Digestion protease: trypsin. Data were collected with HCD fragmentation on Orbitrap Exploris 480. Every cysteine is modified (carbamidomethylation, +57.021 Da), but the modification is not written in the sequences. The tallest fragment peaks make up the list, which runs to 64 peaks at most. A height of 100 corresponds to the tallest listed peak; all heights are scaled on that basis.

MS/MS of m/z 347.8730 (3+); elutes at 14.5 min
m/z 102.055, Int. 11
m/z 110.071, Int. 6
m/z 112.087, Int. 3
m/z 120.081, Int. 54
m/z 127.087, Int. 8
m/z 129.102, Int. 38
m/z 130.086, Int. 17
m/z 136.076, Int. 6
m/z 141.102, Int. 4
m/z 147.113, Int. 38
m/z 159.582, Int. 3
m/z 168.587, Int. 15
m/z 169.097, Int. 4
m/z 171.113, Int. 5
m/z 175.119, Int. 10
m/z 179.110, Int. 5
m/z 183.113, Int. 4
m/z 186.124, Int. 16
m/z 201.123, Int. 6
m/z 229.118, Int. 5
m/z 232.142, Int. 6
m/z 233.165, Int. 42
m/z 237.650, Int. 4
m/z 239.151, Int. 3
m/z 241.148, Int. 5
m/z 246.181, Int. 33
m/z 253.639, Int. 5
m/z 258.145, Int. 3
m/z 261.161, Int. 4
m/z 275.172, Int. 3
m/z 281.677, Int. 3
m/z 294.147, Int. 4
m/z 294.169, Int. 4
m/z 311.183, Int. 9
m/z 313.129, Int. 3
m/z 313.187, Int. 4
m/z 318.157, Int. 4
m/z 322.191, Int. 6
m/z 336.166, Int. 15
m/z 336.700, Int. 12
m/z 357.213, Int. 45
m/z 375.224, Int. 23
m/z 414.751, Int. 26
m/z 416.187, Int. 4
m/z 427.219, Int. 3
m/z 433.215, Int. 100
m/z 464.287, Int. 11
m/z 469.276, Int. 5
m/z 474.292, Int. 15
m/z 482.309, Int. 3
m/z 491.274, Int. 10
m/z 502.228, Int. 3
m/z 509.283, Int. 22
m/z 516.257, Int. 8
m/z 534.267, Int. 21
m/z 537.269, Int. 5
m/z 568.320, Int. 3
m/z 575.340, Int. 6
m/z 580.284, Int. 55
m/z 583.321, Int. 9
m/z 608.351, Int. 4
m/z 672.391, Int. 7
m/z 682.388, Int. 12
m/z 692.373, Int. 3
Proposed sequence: NVRPTVEVK (confident, 99%)
PTMs: none
Theoretical neutral mass: 1040.5978 Da
Error: -0.6 ppm
Observed mass: 1040.597 Da
Residues the ladder does not order: none
Matched peaks: {"147.113": "y1", "246.181": "y2", "375.224": "y3", "474.292": "y4", "237.650": "y4++", "575.340": "y5", "672.391": "y6", "336.700": "y6++", "414.751": "y7++", "464.287": "y8++", "568.320": "b5", "129.102": "y1-H2O", "130.086": "y1-NH3", "357.213": "y3-H2O", "179.110": "y3-H2O++", "186.124": "a2", "427.219": "int. PTVE", "102.055": "imm E", "112.087": "imm R-NH3"}